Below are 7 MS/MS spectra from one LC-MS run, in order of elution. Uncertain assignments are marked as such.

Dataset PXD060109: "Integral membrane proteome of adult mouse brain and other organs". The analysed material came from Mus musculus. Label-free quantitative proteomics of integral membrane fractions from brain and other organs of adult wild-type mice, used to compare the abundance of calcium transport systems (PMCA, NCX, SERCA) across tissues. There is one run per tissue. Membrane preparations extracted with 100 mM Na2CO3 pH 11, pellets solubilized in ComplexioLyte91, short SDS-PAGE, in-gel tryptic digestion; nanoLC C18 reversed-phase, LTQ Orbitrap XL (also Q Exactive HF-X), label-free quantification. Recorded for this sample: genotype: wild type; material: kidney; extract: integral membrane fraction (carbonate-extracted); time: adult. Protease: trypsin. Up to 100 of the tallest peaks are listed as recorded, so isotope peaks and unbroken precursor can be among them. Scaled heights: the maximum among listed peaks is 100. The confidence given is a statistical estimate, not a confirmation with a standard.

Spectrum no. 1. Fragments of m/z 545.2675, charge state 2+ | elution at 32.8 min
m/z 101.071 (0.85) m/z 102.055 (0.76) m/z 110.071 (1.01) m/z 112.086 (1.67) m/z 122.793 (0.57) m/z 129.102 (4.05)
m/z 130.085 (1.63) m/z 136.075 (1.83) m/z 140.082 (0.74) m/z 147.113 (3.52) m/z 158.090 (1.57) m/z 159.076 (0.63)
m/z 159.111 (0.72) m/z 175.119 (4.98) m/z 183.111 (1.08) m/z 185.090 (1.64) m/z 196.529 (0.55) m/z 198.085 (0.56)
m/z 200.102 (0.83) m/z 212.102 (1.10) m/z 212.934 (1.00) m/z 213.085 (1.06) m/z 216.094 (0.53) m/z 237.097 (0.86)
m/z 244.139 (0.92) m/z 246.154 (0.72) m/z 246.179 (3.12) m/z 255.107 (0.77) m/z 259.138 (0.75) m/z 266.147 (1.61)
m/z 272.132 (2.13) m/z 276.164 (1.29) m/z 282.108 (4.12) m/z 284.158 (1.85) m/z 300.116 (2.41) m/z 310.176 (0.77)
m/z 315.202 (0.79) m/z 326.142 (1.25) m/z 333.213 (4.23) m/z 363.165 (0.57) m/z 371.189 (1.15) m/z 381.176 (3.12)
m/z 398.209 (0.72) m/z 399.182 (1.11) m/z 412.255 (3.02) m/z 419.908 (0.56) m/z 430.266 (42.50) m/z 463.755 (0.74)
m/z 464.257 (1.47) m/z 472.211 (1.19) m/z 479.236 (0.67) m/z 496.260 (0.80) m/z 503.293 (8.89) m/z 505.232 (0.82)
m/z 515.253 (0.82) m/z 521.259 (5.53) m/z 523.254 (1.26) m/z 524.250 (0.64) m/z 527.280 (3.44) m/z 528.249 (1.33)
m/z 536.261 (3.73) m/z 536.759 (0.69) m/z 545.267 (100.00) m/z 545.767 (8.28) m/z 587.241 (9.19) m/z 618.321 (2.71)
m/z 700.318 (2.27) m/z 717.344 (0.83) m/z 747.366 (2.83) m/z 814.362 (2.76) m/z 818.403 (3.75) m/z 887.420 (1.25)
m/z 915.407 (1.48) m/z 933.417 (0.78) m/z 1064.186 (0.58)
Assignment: (+27.99)-SRAEDLNTR
Probability correct: 0.80
Alternatives: S(+27.99)RAEDLNTR, 0.05
Peak annotations, assuming the first: 545.267 = p²⁺, 587.241 = b5, 503.293 = y4, 545.767 = p²⁺ iso1, 175.119 = y1, 818.403 = y7, 536.261 = p-H2O²⁺, 747.366 = y6, 814.362 = b7, 618.321 = y5, 700.318 = b6, 272.132 = b2, 112.086 = immonium R-NH3, 158.090 = y1-NH3, 915.407 = b8, 276.164 = y2, 326.142 = b3-NH3, 887.420 = a8, 472.211 = b4, 399.182 = b7-NH3²⁺, 244.139 = a2, 255.107 = b2-NH3, 102.055 = immonium E, 259.138 = y2-NH3, 536.759 = p-H2O²⁺ iso1, 479.236 = y8-NH3²⁺

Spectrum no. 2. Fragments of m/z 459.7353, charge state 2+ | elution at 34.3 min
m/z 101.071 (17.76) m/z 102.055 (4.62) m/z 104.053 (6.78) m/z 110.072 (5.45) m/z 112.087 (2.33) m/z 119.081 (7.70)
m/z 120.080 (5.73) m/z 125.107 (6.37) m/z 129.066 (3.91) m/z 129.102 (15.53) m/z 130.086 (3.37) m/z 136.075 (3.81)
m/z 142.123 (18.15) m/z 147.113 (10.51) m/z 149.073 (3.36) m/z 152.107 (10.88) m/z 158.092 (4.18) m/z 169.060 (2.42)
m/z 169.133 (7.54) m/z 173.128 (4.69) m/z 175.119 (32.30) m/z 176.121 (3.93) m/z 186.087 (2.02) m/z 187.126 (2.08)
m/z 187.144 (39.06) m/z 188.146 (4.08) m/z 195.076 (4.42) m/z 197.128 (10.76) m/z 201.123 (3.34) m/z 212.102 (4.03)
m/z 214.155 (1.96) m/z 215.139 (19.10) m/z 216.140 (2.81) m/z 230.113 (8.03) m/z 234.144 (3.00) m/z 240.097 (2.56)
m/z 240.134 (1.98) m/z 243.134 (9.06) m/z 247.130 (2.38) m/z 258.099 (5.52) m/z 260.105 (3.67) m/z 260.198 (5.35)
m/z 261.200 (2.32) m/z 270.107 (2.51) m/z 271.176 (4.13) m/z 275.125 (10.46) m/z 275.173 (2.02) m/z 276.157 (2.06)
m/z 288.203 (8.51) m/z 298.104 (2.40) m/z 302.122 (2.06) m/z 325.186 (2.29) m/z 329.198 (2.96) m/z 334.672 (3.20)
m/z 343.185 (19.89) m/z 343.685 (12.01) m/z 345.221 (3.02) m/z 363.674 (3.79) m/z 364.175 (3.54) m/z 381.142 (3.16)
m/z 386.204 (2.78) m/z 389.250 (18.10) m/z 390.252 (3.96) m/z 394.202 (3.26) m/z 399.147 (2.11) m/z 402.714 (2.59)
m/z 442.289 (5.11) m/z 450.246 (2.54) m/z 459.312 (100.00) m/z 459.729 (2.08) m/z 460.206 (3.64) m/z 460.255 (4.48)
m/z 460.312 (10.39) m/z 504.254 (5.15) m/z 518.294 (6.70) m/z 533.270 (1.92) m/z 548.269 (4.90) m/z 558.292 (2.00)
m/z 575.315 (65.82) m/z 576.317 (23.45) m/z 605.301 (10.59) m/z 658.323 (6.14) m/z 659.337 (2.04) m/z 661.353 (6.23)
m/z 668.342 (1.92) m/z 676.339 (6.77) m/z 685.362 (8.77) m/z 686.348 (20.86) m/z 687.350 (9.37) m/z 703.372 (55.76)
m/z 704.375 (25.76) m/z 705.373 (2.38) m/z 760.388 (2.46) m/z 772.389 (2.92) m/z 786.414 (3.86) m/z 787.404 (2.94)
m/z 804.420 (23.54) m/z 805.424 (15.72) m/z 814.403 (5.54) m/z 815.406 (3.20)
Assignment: (+27.99)-TIATSQNR
Probability correct: 0.60
Alternatives: nothing close
Peak annotations: 175.119 = y1, 215.139 = a2, 101.071 = immonium Q, 605.301 = y5, 243.134 = b2, 676.339 = y6, 658.323 = y6-H2O, 504.254 = y4, 102.055 = a1, 158.092 = y1-NH3, 176.121 = y1 iso1, 772.389 = y7-NH3, 216.140 = a2 iso1, 112.087 = immonium R-NH3

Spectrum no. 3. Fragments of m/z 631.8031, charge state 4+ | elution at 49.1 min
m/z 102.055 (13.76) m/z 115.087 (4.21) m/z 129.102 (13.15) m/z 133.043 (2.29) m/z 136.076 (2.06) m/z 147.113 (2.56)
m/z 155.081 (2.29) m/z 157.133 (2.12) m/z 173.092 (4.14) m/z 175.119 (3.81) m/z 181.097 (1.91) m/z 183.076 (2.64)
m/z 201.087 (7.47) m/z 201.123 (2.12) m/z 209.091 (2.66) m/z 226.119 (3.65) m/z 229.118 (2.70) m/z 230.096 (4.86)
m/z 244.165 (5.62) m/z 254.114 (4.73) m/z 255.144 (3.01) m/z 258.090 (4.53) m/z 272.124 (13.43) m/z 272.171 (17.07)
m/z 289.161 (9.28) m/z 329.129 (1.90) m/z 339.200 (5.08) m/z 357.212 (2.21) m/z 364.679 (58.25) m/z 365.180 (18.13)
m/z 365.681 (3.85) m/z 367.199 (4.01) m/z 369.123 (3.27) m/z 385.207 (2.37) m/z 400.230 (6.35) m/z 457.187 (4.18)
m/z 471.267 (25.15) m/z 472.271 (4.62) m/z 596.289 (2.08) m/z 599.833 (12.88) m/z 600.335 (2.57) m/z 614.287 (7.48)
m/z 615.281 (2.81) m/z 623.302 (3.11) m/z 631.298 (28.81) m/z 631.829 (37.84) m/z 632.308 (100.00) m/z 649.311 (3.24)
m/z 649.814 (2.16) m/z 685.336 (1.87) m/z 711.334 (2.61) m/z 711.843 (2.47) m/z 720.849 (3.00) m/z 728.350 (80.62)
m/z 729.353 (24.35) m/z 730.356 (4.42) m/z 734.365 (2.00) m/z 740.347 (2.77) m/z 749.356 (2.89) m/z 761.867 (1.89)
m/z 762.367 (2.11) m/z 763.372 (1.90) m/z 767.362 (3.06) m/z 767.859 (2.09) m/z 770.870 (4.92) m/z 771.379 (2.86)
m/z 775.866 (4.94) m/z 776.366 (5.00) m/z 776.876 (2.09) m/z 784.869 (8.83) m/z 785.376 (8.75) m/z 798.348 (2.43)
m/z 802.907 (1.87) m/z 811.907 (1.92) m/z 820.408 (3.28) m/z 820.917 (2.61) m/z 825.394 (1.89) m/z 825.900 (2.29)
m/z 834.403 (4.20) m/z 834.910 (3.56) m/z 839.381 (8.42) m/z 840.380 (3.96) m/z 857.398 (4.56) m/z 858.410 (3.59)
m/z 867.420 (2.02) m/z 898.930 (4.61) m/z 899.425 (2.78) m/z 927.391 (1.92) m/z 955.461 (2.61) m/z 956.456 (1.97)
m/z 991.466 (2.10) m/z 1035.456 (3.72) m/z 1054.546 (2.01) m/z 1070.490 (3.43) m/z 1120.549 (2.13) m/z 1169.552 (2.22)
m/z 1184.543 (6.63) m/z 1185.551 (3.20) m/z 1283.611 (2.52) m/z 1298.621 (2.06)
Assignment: EAALNDKKP(+15.99)GPGMN(+0.98)GAVEPC(+57.02)AQPR
Probability correct: 0.40
Alternatives: EAALNDKKPGP(+15.99)GMN(+0.98)GAVEPC(+57.02)AQPR, 0.40; EAALNDKKPGPGM(+15.99)N(+0.98)GAVEPC(+57.02)AQPR, 0.15
Peak annotations, assuming the first: 728.350 = y6, 364.679 = y6²⁺, 471.267 = y4, 729.353 = y6 iso1, 365.180 = y6²⁺ iso1, 272.171 = y2, 102.055 = a1, 272.124 = b3, 784.869 = b16²⁺, 785.376 = b16²⁺ iso1, 839.381 = y7-H2O, 201.087 = b2, 400.230 = y3, 776.366 = b16-H2O²⁺ iso1, 775.866 = b16-H2O²⁺, 230.096 = internal-PC(+57.02)-CO, 254.114 = b3-H2O, 472.271 = y4 iso1, 898.930 = b18²⁺, 857.398 = y7, 258.090 = internal-PC(+57.02), 730.356 = y6 iso2, 834.403 = b17²⁺, 457.187 = internal-PC(+57.02)AQ, 173.092 = a2, 367.199 = b4-H2O, 840.380 = y7-H2O iso1, 365.681 = y6²⁺ iso2, 175.119 = y1, 226.119 = internal-QP, 834.910 = b17²⁺ iso1, 1070.490 = y20²⁺, 255.144 = y2-NH3, 720.849 = b14²⁺, 749.356 = b15²⁺, 899.425 = b18²⁺ iso1, 740.347 = b15-H2O²⁺, 229.118 = internal-VE, 183.076 = b2-H2O, 385.207 = b4, 155.081 = internal-GP, 825.900 = b17-NH3²⁺, 133.043 = immonium C(cam), 357.212 = a4, 1120.549 = b11-NH3, 201.123 = internal-VE-CO, 329.129 = internal-PC(+57.02)A, 825.394 = b17-H2O²⁺

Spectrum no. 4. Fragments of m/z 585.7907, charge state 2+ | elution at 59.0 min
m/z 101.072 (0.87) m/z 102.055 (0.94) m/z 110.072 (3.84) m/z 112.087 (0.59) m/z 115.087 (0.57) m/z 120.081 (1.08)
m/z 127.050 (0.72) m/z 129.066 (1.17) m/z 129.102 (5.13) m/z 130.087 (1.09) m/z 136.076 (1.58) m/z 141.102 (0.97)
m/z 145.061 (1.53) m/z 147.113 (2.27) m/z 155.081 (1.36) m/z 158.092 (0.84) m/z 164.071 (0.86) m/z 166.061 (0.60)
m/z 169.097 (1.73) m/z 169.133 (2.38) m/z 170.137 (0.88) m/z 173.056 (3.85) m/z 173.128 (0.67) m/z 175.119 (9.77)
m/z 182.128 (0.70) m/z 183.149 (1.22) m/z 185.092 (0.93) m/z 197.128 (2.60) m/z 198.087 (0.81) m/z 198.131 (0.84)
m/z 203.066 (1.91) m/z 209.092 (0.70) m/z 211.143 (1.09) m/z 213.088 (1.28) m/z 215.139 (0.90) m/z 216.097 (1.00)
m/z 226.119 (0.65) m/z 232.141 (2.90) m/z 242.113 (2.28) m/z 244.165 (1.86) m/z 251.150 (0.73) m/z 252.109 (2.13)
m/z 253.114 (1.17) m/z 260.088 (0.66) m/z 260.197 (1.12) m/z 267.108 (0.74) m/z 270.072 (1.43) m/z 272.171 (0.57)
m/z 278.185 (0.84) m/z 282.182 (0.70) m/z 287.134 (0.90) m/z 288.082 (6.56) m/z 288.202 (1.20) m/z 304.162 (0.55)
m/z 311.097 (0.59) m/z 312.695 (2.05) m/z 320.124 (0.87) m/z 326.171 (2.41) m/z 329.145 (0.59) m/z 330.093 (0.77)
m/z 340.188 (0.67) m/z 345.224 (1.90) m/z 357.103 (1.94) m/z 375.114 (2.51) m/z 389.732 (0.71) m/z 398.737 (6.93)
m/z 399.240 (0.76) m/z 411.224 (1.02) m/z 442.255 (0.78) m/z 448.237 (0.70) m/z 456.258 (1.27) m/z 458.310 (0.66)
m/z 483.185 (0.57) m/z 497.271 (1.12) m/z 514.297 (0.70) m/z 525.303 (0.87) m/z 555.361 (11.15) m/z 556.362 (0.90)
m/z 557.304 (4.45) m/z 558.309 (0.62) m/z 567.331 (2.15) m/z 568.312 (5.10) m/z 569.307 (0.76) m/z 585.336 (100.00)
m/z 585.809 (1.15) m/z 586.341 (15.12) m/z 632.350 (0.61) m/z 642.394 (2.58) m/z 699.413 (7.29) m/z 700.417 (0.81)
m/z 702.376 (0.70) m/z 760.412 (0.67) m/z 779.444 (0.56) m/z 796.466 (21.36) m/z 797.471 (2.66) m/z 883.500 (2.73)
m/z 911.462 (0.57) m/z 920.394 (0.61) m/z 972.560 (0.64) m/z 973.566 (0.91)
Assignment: N(+0.98)GDSPGSPIIGR
Probability correct: 0.98
Alternatives: nothing close
Peak annotations: 796.466 = y8, 555.361 = y5, 175.119 = y1, 699.413 = y7, 398.737 = y8²⁺, 288.082 = b3, 173.056 = b2, 232.141 = y2, 883.500 = y9, 797.471 = y8 iso1, 642.394 = y6, 375.114 = b4, 242.113 = internal-SPG, 312.695 = y6-H2O²⁺, 357.103 = b4-H2O, 203.066 = internal-DS, 345.224 = y3, 145.061 = a2, 270.072 = b3-H2O, 155.081 = internal-PG, 183.149 = internal-PI-CO, 211.143 = internal-PI, 185.092 = internal-SP, 556.362 = y5 iso1, 158.092 = y1-NH3, 700.417 = y7 iso1, 442.255 = y9²⁺, 399.240 = y8²⁺ iso1, 389.732 = y8-H2O²⁺, 458.310 = y4, 260.088 = a3, 112.087 = immonium R-NH3, 329.145 = internal-SPGS, 779.444 = y8-NH3

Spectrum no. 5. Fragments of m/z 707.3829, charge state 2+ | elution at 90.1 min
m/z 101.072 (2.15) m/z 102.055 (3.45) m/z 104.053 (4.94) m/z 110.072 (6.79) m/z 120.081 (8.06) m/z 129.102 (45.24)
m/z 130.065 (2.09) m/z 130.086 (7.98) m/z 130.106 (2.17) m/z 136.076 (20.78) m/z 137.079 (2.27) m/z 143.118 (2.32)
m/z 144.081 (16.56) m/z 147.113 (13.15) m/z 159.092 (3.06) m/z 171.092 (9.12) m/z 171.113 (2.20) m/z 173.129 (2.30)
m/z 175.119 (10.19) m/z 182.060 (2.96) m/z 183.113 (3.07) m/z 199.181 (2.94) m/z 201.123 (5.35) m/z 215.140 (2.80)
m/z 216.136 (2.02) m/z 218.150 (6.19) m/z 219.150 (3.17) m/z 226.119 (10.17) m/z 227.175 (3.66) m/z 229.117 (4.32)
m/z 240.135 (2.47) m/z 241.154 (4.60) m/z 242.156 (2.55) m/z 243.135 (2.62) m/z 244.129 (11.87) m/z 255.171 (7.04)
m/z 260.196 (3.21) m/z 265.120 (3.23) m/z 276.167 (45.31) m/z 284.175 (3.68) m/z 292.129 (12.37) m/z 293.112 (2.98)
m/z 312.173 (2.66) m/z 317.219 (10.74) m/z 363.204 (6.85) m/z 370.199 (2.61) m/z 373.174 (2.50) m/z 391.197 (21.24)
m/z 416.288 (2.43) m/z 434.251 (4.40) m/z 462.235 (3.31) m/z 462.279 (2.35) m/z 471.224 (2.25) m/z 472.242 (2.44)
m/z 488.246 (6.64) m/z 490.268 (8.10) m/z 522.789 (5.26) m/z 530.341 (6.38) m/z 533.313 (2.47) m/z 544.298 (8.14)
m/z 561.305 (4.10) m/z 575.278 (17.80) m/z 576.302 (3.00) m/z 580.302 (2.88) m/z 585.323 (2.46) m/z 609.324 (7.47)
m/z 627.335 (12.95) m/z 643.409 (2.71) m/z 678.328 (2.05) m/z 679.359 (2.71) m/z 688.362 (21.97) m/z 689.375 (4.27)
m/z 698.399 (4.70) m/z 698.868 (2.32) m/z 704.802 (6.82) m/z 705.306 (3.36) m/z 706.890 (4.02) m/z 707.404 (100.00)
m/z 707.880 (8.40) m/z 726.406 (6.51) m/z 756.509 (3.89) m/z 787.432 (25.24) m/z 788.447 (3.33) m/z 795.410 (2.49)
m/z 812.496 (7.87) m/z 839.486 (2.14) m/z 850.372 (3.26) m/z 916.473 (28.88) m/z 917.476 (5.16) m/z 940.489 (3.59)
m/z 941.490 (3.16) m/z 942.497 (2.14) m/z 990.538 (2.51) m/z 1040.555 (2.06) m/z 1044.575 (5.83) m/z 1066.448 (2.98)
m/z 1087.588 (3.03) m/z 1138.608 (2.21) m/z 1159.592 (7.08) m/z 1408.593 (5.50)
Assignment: (+27.99)-LIDKEVISPDTR
Probability correct: 0.85
Alternatives: nothing close
Peak annotations: 276.167 = y2, 916.473 = y8, 787.432 = y7, 688.362 = y6, 391.197 = y3, 575.278 = y5, 627.335 = b5, 175.119 = y1, 609.324 = b5-H2O, 1159.592 = y10, 255.171 = b2, 488.246 = y4, 726.406 = b6, 1044.575 = y9, 522.789 = y9²⁺, 917.476 = y8 iso1, 227.175 = a2, 102.055 = immonium E, 580.302 = y10²⁺, 370.199 = b3, 373.174 = internal-DKE, 472.242 = internal-DKEV, 698.868 = p-NH3²⁺, 471.224 = y4-NH3, 1138.608 = b10, 839.486 = b7

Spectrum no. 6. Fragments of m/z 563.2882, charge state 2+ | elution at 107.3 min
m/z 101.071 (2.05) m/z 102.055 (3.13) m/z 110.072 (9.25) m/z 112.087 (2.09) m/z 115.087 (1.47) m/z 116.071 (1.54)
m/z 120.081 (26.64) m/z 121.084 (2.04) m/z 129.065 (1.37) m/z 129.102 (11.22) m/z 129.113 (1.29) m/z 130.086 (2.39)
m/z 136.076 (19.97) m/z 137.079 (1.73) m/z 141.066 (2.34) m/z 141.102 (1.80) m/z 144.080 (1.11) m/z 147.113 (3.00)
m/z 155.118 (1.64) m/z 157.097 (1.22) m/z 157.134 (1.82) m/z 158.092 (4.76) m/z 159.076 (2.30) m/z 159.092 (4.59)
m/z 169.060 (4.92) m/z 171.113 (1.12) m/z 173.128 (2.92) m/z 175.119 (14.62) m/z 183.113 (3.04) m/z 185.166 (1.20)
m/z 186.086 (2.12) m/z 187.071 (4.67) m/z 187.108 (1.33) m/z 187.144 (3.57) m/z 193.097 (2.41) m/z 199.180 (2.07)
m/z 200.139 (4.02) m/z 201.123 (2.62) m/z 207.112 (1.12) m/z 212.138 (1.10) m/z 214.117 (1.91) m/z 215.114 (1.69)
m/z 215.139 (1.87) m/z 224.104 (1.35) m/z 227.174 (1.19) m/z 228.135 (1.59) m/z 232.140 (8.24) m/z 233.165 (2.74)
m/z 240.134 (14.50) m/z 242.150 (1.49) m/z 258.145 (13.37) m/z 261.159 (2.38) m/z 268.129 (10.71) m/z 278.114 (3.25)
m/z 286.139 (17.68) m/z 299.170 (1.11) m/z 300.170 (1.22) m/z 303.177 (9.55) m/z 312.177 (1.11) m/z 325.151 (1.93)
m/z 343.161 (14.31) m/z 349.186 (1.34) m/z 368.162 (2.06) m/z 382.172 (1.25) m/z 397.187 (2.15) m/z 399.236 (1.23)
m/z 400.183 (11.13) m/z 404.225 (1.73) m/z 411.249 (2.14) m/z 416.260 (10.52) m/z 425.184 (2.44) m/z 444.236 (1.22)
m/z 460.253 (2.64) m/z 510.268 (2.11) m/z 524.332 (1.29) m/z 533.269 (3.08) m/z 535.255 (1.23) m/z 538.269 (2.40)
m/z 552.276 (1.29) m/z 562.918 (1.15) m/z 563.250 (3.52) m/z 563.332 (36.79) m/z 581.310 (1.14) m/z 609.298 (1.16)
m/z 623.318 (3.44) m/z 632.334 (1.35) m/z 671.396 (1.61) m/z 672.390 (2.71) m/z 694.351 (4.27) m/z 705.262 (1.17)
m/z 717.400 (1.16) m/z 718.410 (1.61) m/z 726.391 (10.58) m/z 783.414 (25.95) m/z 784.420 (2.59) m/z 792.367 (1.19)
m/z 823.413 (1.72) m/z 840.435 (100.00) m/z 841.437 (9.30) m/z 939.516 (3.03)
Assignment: (+27.99)-GTVGGYFLAGR
Probability correct: 0.85
Alternatives: nothing close
Peak annotations: 840.435 = y8, 120.081 = immonium F, 783.414 = y7, 136.076 = immonium Y, 286.139 = b3, 175.119 = y1, 343.161 = b4, 258.145 = a3, 129.102 = internal-VG-CO, 400.183 = b5, 268.129 = b3-H2O, 726.391 = y6, 416.260 = y4, 303.177 = y3, 841.437 = y8 iso1, 232.140 = y2, 169.060 = b2-H2O, 158.092 = y1-NH3, 187.071 = b2, 278.114 = internal-GGY, 183.113 = internal-TV-H2O, 173.128 = internal-TV-CO, 233.165 = internal-FL-CO, 201.123 = internal-TV, 784.420 = y7 iso1, 425.184 = internal-GGYF, 261.159 = internal-FL, 159.076 = a2, 112.087 = immonium R-NH3, 368.162 = internal-GYF, 101.071 = internal-AG-CO, 121.084 = immonium F iso1, 325.151 = b4-H2O, 214.117 = internal-VGG, 137.079 = immonium Y iso1, 215.114 = y2-NH3, 242.150 = internal-LAG, 129.065 = internal-AG, 129.113 = immonium R, 382.172 = b5-H2O, 399.236 = y4-NH3, 157.097 = internal-VG

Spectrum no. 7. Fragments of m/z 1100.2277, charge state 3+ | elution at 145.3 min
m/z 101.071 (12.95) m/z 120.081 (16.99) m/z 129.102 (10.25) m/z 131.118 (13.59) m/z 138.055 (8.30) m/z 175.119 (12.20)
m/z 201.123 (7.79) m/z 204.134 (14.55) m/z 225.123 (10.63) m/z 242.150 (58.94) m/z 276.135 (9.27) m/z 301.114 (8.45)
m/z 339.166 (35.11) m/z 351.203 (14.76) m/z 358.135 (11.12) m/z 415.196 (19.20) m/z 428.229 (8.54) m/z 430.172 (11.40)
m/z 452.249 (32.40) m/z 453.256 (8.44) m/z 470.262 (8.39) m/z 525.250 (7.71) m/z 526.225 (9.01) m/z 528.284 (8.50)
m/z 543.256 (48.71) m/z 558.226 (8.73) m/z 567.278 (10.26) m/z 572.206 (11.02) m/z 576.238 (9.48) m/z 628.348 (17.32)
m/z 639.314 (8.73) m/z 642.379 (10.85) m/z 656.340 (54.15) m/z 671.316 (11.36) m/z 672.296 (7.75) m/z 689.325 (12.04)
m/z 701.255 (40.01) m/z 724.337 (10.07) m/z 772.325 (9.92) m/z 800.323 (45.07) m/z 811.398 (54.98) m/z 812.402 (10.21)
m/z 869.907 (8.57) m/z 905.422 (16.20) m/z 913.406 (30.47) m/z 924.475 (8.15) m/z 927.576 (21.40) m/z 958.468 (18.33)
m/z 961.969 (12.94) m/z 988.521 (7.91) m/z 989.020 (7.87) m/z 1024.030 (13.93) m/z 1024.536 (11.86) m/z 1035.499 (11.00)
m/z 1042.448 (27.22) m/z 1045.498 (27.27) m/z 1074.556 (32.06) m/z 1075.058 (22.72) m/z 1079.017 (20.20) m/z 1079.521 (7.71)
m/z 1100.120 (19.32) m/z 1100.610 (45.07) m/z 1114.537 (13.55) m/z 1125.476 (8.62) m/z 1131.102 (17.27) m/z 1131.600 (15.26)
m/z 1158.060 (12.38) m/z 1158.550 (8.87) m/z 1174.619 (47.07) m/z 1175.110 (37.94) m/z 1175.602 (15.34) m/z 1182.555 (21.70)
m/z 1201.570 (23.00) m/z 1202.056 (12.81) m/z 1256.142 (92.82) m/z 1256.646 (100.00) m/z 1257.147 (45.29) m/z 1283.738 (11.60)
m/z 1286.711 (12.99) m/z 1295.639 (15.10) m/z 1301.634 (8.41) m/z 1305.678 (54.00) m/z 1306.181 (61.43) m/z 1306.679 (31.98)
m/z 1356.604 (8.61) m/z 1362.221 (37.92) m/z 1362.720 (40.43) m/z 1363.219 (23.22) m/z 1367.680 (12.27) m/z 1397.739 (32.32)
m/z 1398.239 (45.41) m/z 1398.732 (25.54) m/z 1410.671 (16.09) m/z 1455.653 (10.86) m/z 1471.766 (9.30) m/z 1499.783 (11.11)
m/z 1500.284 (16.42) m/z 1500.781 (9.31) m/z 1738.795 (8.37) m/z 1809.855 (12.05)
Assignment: N(+0.98)GQGFALVYSITAQSTFNDLQDLREQILR
Probability correct: 0.90
Alternatives: NGQ(+0.98)GFALVYSITAQSTFNDLQDLREQILR, 0.10
Peak annotations, assuming the first: 1256.646 = y21²⁺ iso1, 1256.142 = y21²⁺, 1306.181 = y22²⁺ iso1, 1305.678 = y22²⁺, 1174.619 = y20²⁺, 1398.239 = y24²⁺ iso1, 1257.147 = y21²⁺ iso2, 1362.720 = y23²⁺ iso1, 1362.221 = y23²⁺, 1397.739 = y24²⁺, 1074.556 = y18²⁺, 1306.679 = y22²⁺ iso2, 1398.732 = y24²⁺ iso2, 1363.219 = y23²⁺ iso2, 1075.058 = y18²⁺ iso1, 927.576 = y7, 1131.102 = y19²⁺, 120.081 = immonium F, 1500.284 = y26²⁺ iso1, 1131.600 = y19²⁺ iso1, 1024.030 = y17²⁺, 101.071 = immonium Q, 175.119 = y1, 689.325 = b7, 1024.536 = y17²⁺ iso1, 1283.738 = y10, 671.316 = b7-H2O, 358.135 = b4, 1499.783 = y26²⁺, 642.379 = y10²⁺, 576.238 = b6, 1500.781 = y26²⁺ iso2, 276.135 = internal-GFA, 558.226 = b6-H2O, 301.114 = b3, 470.262 = internal-LQDL, 924.475 = y15²⁺, 988.521 = y16²⁺, 989.020 = y16²⁺ iso1, 672.296 = b7-NH3